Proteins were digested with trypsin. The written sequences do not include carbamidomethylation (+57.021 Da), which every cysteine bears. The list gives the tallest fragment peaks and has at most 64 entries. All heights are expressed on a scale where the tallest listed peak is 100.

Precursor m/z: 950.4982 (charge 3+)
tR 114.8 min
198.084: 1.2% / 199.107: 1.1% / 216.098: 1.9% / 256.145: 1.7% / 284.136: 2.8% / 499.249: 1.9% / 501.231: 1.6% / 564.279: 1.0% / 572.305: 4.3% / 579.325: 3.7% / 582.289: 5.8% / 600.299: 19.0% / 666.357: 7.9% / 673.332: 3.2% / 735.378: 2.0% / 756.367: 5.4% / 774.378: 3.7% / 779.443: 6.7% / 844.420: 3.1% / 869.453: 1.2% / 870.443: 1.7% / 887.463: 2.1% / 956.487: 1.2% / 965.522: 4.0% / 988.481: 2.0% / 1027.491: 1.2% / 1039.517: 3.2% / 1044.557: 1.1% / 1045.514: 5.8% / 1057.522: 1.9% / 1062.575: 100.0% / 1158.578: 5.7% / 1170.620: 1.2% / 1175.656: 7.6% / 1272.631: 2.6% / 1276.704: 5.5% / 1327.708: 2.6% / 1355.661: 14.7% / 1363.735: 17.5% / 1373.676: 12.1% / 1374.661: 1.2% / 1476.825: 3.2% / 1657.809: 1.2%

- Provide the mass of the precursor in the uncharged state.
  Applying (m/z − 1.00728) × 3 yields 2848.473 Da.

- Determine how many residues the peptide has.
  28 amino acid residues.

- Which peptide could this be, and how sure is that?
  TPTSGGVPFGSGLNTLSTLPWLSGSFLR
Estimated confidence: 99%

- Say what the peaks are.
  y9 1062.575, b7 600.299, y12 1363.735, b15-H2O 1355.661, b15 1373.676, y6 666.357, y10 1175.656, y7 779.443, b7-H2O 582.289, b13 1158.578, y11 1276.704, a7 572.305, y8 965.522, y5 579.325, y13 1476.825, b9 844.420, b14 1272.631, b11 988.481, PTSGGV internal 499.249, NT internal 216.098, b6 501.231, b12-H2O 1027.491, b18-NH3 1657.809, y9-H2O 1044.557, b2 199.107

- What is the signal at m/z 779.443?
  You are looking at y7 at m/z 779.443, which corresponds to the last 7 residues (LSGSFLR), charge 1+.

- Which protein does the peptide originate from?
  Jacalin-type lectin domain-containing protein (SMACR_08157, A0A8S8ZDX3), residues 95 to 122.

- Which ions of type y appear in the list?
  y5, y6, y7, y8, y9, y10, y11, y12 and y13.

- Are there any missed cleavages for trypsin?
  Missed sites: 0.